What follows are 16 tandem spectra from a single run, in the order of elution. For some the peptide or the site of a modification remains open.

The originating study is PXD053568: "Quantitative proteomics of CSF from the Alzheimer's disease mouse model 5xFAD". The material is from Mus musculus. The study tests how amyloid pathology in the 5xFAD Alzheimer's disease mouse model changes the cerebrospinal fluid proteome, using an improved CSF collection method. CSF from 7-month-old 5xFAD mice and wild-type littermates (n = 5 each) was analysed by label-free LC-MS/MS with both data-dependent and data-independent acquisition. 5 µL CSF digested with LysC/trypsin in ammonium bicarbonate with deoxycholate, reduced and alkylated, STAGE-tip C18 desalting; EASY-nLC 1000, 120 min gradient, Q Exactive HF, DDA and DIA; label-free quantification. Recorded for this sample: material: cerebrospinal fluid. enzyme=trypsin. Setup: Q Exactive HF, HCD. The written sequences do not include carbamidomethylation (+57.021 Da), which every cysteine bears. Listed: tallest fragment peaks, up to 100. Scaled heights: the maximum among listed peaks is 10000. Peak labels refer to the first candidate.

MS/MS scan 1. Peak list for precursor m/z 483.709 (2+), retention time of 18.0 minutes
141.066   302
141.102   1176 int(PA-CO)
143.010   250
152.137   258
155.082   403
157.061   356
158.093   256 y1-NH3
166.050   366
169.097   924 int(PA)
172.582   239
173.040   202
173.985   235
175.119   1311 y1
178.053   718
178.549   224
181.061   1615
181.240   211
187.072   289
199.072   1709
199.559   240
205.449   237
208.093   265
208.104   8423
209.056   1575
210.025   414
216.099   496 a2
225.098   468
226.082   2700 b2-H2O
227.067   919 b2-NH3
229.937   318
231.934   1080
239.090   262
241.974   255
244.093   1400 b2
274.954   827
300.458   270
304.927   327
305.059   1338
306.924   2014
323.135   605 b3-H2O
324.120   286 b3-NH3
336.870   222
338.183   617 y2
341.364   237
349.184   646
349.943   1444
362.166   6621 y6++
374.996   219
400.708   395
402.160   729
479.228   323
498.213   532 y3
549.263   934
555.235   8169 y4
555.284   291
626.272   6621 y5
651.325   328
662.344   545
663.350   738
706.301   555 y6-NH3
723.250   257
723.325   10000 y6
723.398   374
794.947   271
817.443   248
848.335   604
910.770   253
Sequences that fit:
1. ENPAGCYR	firm, 99%
Taxon: Mus musculus
Residues whose order the peaks leave open: E1-N2

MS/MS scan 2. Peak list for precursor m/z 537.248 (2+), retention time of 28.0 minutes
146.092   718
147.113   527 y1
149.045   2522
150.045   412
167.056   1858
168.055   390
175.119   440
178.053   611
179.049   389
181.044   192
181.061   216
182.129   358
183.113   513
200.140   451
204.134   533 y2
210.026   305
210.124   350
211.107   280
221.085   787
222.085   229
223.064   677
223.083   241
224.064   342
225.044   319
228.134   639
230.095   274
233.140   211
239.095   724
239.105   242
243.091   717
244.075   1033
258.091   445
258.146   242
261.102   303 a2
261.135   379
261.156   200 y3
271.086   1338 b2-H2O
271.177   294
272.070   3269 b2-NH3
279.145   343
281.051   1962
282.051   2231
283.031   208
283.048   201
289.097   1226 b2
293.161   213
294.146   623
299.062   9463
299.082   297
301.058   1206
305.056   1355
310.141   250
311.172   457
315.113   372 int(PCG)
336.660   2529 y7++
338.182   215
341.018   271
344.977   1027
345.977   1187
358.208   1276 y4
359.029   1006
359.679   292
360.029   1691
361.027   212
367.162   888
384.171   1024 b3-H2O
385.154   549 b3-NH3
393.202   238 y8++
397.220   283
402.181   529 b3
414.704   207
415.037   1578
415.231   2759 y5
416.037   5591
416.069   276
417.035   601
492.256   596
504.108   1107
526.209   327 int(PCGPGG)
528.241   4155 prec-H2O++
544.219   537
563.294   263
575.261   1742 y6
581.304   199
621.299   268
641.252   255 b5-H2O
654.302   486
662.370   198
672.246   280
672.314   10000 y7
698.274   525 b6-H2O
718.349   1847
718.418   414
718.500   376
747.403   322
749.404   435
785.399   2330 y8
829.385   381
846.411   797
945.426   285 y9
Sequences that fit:
1. QCLPCGPGGK	firm, 99%
Taxon: Mus musculus
Residues whose order the peaks leave open: none

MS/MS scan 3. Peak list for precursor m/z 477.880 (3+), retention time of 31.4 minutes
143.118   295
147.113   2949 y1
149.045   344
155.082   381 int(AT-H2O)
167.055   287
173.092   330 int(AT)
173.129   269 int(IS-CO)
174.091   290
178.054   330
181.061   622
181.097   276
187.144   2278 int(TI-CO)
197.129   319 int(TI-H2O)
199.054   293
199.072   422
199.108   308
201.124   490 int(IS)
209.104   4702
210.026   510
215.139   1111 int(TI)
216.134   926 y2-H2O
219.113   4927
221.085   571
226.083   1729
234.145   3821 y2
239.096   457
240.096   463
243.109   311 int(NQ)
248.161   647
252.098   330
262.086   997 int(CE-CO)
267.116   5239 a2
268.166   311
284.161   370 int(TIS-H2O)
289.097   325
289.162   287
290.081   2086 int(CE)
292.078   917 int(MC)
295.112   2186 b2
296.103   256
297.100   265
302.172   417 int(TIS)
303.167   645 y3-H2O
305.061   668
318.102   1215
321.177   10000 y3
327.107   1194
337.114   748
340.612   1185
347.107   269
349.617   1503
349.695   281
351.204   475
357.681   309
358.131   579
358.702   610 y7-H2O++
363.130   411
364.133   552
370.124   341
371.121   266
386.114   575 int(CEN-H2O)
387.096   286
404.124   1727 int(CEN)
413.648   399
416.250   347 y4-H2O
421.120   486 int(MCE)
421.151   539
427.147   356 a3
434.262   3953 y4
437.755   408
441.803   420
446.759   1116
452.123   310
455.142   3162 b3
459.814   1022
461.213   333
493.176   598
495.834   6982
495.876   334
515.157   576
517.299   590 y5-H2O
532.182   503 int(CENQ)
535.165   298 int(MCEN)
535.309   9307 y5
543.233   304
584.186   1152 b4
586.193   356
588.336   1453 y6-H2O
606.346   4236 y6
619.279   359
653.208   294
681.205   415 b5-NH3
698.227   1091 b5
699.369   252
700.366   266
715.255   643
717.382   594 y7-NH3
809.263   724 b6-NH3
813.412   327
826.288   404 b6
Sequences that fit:
1. YMCENQATISSK	firm, 99%
Taxon: Mus musculus
Residues whose order the peaks leave open: Y1-M2

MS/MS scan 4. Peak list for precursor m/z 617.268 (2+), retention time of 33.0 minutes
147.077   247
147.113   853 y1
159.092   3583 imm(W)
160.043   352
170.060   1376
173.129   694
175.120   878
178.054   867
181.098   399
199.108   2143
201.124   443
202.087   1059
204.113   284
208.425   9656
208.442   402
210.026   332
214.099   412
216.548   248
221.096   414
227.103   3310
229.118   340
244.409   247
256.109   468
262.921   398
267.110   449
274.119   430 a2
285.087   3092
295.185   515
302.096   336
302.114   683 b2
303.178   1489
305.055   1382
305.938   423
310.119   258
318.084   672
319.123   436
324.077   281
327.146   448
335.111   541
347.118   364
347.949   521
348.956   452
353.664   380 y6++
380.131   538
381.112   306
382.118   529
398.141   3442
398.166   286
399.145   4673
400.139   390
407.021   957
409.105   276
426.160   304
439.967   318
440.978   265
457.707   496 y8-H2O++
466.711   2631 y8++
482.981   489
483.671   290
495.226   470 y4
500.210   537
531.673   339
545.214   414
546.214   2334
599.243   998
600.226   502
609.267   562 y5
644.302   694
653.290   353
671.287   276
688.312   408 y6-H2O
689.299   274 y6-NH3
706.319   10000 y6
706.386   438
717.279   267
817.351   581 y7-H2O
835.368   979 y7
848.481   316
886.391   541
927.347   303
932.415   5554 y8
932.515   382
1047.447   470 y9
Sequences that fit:
1. WDPEPNCTSK	firm, 99%
Taxon: Mus musculus
Residues whose order the peaks leave open: C7-S9

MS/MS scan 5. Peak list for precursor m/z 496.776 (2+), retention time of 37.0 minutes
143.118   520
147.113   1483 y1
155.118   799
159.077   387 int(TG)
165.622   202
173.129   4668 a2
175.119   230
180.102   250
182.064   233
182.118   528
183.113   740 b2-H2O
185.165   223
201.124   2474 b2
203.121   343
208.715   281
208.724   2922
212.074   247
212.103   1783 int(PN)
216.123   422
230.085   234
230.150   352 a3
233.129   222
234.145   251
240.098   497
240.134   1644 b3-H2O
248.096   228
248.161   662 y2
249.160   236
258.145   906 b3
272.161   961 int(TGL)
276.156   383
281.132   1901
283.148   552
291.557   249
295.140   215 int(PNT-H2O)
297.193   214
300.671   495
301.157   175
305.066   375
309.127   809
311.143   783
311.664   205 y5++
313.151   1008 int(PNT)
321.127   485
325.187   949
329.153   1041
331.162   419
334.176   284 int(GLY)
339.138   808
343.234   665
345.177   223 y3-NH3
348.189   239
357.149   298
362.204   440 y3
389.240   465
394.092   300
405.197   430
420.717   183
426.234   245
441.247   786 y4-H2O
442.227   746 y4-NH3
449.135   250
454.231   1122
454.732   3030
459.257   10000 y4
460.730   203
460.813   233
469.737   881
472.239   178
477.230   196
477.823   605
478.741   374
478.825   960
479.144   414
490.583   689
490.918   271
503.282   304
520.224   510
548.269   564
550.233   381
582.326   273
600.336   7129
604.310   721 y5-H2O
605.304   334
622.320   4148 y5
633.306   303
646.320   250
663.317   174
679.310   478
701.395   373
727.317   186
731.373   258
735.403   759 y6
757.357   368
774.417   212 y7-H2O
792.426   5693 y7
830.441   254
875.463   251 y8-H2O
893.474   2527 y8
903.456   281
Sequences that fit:
1. VTGLYPNTK	firm, 99%
Taxon: Mus musculus
Residues whose order the peaks leave open: none

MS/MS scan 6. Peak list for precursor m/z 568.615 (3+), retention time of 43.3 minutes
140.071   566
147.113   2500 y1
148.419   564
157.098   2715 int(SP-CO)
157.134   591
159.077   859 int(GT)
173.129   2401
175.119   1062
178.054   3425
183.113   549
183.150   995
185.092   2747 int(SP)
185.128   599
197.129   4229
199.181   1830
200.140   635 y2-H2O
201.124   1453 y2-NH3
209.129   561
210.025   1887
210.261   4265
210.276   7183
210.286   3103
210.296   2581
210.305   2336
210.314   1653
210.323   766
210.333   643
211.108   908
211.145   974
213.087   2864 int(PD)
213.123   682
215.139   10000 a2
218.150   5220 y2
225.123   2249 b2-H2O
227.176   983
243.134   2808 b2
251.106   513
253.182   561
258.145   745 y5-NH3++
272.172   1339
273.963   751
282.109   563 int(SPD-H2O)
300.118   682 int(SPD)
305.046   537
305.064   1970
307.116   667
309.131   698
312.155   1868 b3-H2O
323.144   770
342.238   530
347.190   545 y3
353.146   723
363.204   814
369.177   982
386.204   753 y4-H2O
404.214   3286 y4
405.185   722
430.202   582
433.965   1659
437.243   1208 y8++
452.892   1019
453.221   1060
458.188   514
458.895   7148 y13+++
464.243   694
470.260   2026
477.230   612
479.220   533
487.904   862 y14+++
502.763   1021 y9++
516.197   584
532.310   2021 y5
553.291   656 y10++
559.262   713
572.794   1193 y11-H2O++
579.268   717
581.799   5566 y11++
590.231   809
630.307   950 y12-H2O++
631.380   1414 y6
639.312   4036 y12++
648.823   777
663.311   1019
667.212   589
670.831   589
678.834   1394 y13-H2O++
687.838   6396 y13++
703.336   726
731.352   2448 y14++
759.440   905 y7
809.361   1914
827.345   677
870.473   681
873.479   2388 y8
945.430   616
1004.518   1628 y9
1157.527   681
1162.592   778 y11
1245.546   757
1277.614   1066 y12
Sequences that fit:
1. ELSPDGTMNQVKGEAK	firm, 99%
Taxon: Mus musculus
Residues whose order the peaks leave open: E1-L2

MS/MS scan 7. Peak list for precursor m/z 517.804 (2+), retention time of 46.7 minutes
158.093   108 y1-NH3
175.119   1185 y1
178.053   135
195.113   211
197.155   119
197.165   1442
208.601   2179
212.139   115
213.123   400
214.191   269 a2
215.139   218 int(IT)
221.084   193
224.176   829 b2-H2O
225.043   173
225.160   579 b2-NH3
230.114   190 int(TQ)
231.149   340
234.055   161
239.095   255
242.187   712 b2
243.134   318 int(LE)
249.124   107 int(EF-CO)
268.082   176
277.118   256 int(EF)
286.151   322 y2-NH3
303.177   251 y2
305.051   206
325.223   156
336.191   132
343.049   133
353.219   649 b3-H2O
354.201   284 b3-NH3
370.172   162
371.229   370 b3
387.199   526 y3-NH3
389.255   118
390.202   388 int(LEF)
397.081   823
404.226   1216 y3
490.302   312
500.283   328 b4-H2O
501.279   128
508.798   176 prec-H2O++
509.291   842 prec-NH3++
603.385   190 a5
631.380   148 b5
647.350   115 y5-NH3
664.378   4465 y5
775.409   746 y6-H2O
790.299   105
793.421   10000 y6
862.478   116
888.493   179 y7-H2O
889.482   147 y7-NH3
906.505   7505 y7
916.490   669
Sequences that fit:
1. KLEFITQR	firm, 99%
Taxon: Mus musculus
Residues whose order the peaks leave open: F4-I5

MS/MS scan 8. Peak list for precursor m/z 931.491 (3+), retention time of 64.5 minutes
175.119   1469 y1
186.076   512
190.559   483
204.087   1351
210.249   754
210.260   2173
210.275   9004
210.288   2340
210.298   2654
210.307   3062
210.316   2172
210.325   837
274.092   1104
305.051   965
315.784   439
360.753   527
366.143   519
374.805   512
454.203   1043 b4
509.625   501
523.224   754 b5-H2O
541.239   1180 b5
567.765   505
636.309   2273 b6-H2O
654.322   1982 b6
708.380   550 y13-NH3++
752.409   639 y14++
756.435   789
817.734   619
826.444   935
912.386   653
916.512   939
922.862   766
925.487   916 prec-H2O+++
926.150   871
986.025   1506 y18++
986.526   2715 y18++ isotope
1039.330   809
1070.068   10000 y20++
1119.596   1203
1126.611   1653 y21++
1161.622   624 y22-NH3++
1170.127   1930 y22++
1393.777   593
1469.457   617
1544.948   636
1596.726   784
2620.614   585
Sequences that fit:
1. SQTHSLPAPEIQAPAVAPPRPQTQDR	tentative, 60%

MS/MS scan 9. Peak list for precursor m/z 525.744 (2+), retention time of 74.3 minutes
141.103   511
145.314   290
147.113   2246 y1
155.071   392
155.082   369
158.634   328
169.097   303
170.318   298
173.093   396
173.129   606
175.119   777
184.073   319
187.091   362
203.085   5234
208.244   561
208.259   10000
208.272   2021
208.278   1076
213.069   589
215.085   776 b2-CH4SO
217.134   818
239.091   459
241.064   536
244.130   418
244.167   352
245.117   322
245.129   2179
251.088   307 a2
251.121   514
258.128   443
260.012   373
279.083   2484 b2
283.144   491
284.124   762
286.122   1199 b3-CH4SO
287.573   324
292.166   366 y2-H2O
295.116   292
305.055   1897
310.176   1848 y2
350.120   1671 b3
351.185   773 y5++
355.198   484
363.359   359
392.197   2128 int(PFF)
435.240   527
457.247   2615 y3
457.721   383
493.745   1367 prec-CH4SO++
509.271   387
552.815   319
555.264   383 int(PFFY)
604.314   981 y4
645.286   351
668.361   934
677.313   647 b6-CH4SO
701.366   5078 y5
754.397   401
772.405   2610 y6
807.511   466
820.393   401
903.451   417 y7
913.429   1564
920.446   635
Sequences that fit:
1. M[Oxidation]MAPFFYK	good, 90%
2. MM[Oxidation]APFFYK	speculative, 5%
Too few site-determining ions to place the modification firmly.
Taxon: Mus musculus
Residues whose order the peaks leave open: none

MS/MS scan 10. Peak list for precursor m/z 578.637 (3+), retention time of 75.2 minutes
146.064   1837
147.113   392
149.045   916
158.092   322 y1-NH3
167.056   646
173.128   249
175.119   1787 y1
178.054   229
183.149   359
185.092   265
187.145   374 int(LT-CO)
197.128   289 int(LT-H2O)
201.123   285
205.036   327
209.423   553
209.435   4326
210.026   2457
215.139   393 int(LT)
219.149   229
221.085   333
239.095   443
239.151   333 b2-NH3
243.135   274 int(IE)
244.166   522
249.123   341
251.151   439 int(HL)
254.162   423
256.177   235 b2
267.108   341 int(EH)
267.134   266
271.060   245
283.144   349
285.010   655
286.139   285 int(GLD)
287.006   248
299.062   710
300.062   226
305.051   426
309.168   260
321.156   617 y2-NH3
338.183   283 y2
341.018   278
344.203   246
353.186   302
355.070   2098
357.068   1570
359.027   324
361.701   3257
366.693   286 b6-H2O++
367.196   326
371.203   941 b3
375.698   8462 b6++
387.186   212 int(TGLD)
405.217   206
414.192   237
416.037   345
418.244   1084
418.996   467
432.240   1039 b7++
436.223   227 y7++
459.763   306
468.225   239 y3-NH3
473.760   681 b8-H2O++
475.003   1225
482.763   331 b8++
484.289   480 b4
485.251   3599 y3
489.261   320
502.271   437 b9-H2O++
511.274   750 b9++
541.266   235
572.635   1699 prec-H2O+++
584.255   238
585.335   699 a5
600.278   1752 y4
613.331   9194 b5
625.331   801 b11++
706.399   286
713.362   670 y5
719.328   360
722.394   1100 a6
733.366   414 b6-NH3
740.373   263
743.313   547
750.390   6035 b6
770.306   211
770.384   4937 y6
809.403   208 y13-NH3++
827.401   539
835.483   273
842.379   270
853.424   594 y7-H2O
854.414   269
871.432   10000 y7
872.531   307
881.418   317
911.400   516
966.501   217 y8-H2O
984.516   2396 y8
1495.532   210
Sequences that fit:
1. VRDIEHLTGLDFYR	firm, 99%
Taxon: Mus musculus
Residues whose order the peaks leave open: V1-R2

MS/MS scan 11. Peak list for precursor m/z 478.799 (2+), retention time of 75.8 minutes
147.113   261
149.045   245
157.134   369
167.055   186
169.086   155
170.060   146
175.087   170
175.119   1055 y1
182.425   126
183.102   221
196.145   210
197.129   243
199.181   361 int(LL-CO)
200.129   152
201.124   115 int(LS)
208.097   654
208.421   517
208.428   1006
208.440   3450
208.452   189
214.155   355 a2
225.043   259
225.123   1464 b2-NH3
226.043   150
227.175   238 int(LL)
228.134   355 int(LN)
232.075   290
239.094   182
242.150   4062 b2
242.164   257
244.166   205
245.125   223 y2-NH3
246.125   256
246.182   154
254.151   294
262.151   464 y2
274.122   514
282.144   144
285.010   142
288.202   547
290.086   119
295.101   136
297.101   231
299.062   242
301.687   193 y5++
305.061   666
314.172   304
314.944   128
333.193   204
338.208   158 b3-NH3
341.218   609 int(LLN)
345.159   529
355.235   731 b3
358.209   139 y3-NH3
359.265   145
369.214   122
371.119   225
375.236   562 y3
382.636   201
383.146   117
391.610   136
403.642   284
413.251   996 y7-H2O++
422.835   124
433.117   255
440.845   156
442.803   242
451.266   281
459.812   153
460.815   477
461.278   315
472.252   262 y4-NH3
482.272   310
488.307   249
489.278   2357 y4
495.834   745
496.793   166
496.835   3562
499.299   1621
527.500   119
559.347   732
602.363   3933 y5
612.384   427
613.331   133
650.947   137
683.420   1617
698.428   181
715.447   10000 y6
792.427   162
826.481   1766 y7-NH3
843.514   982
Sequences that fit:
1. LQLLNLSR	firm, 99%
Taxon: Mus musculus
Residues whose order the peaks leave open: L1-Q2

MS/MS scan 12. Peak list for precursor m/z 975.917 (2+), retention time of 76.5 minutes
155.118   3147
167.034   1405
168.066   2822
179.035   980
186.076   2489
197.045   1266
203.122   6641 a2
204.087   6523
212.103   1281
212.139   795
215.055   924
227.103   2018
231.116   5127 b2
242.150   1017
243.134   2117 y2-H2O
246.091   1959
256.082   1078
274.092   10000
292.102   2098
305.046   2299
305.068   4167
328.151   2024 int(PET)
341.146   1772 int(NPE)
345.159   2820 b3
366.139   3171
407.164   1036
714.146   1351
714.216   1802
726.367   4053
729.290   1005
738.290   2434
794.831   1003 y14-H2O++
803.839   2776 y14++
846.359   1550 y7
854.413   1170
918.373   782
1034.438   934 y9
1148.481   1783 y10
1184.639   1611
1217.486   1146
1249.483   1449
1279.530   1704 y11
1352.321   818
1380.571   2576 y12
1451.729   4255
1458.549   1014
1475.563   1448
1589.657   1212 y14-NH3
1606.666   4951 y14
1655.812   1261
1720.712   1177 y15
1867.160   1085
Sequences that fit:
1. VMNPETMNTSGHDFEEL	good, 90%
Taxon: Mus musculus
Residues whose order the peaks leave open: V1-M2, P4-E5, T9-S10, G11-L17

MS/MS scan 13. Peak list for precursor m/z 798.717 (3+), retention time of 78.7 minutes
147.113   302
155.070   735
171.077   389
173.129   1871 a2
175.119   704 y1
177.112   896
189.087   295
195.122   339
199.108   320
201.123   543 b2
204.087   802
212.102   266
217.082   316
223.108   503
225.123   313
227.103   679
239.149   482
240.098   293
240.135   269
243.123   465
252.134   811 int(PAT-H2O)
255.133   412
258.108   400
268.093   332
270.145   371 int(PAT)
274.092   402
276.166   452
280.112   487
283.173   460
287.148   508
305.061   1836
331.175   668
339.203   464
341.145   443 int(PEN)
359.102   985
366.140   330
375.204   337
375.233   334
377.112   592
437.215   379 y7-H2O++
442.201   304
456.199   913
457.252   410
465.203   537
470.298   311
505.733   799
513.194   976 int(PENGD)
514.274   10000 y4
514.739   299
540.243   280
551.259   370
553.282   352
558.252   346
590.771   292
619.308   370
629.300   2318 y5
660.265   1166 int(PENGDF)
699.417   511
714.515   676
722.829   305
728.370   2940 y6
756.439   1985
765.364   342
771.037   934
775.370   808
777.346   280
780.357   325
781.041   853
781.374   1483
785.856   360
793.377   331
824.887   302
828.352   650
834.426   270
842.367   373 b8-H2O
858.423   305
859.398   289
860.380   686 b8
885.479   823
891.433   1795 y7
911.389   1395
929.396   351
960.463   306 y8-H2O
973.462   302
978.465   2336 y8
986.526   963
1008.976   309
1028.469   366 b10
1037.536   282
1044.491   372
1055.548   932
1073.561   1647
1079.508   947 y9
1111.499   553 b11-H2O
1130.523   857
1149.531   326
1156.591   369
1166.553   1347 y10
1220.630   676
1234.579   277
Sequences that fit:
1. SLPENGDFPATVSTSYVDPNQR	firm, 99%
Taxon: Mus musculus
Residues whose order the peaks leave open: S1-L2, P3-F8, P9-A10, T11-V12, P19-Q21

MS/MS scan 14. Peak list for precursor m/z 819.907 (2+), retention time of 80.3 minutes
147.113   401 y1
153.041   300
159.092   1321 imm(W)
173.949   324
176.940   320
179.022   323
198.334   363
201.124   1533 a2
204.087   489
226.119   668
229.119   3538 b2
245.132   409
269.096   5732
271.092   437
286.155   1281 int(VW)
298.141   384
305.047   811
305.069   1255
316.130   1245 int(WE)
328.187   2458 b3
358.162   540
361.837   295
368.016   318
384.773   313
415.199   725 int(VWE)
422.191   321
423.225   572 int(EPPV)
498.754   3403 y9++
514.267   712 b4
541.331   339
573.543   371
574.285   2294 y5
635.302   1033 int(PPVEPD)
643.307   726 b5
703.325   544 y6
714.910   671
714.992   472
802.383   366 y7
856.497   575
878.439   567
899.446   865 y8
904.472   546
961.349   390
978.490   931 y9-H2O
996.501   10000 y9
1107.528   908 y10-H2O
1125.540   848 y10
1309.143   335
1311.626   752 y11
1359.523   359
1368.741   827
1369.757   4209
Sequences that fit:
1. DIVWEPPVEPDNTK	firm, 99%
Taxon: Mus musculus
Residues whose order the peaks leave open: D1-I2, P10-T13

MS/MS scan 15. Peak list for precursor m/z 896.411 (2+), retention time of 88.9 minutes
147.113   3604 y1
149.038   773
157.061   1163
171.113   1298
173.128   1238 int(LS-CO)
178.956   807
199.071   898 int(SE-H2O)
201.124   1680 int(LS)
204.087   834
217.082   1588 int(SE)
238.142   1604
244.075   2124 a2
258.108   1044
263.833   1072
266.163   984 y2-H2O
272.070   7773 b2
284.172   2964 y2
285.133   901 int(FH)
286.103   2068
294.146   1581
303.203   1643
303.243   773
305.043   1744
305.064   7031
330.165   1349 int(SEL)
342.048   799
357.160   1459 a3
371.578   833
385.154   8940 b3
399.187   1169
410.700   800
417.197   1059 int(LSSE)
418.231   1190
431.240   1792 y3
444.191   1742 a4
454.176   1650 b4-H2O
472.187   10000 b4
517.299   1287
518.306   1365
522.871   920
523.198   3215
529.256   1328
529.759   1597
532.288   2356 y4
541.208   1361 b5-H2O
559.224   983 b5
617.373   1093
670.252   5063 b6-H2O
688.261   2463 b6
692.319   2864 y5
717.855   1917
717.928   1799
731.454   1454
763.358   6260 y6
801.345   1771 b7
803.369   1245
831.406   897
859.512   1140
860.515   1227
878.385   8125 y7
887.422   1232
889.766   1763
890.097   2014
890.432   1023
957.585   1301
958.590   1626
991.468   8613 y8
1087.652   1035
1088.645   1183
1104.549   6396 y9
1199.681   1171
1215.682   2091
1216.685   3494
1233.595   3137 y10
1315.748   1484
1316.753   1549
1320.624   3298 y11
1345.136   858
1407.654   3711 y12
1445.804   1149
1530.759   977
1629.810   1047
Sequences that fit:
1. [Gln->pyro-Glu]-QCLSSELLDACTFHK	firm, 99%
Taxon: Mus musculus
Residues whose order the peaks leave open: Q1-C2

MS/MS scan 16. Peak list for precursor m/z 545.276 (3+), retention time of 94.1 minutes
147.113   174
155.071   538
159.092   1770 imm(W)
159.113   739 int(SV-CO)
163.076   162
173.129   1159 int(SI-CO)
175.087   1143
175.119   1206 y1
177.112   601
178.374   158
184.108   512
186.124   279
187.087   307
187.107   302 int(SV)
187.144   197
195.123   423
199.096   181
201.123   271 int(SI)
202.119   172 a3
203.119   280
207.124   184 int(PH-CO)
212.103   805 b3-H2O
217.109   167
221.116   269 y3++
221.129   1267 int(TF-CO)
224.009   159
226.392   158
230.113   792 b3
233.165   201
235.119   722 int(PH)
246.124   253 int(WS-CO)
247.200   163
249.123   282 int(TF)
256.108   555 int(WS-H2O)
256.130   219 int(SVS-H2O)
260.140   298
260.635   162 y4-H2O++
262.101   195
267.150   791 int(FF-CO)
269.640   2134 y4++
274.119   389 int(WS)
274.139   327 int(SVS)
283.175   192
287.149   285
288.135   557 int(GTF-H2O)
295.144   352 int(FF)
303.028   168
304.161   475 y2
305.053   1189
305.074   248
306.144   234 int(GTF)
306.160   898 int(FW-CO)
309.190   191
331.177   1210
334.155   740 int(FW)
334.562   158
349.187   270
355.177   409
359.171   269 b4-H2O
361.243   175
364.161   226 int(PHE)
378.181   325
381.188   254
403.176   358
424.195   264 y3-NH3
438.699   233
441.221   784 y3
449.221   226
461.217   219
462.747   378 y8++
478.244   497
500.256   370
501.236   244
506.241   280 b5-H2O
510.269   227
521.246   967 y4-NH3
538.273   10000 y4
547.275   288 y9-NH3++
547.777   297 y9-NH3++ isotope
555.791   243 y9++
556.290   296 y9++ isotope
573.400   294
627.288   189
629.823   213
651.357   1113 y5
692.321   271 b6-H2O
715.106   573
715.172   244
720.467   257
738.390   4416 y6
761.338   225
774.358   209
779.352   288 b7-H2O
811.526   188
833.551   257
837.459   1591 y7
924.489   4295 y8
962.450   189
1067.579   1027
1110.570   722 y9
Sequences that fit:
1. AGTFFWSVSIPHER	firm, 99%
Taxon: Mus musculus
Residues whose order the peaks leave open: A1-T3